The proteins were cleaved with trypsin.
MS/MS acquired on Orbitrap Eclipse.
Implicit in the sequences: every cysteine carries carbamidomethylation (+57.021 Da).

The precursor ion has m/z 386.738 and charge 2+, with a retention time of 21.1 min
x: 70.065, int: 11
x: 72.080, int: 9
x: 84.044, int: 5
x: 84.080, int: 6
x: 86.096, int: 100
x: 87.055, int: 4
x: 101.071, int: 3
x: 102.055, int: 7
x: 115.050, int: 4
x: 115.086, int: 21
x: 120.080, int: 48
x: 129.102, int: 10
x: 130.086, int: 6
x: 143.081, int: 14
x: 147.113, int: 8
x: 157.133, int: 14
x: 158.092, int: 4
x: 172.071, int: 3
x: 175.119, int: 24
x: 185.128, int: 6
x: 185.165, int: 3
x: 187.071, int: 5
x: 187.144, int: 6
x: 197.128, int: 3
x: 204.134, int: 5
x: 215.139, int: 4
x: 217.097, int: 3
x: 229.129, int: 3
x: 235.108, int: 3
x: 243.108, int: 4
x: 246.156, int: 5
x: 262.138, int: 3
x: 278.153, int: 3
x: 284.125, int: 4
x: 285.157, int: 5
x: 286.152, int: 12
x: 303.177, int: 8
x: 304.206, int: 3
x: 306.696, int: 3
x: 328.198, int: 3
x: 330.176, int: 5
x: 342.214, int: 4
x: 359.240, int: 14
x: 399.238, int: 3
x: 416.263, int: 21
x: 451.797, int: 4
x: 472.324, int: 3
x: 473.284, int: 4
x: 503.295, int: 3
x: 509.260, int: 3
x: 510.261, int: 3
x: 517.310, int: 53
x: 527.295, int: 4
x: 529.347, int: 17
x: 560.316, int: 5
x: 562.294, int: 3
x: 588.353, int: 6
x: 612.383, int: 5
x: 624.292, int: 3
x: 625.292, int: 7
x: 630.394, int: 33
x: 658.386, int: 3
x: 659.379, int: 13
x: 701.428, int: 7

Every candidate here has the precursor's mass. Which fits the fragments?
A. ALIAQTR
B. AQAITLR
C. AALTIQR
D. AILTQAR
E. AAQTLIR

It is C, AALTIQR. The b and y ion matches total 4 for A, 2 for B, 7 for C, 5 for D and 4 for E.

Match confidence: high, 99%
Peak identities: y1 = 175.119 | y2 = 303.177 | y3 = 416.263 | y4 = 517.310 | y5 = 630.394 | y6 = 701.428 | b2 = 143.081 | y1-NH3 = 158.092 | y2-NH3 = 286.152 | y3-NH3 = 399.238 | y5-H2O = 612.383 | y5-H2O++ = 306.696 | y6-H2O++ = 342.214 | a2 = 115.086 | int. AL-CO = 157.133 | int. AL = 185.128 | int. LT-CO = 187.144 | int. LT-H2O = 197.128 | int. LT = 215.139 | imm(Q-NH3) = 84.044 | imm(L/I) = 86.096 | imm(Q) = 101.071